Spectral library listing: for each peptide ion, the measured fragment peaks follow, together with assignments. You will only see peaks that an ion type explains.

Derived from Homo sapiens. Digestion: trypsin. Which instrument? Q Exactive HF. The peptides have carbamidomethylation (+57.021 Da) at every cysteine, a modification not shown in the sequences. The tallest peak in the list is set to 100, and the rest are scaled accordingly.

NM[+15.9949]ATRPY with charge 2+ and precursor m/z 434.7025
70.07 24 imm P
74.06 3 imm T
87.06 23 a1
136.08 4 imm Y
198.09 24 b2-CH4SO
245.06 19 b2-NH3
262.09 54 b2
269.13 5 b3-CH4SO
279.13 42 y2
329.19 17 ATR internal
333.12 4 b3
345.68 12 y6-CH4SO++
377.68 4 y6++
402.70 6 p-CH4SO++
417.22 5 y3-H2O
536.28 97 y4
607.32 100 y5
Match confidence: 0.90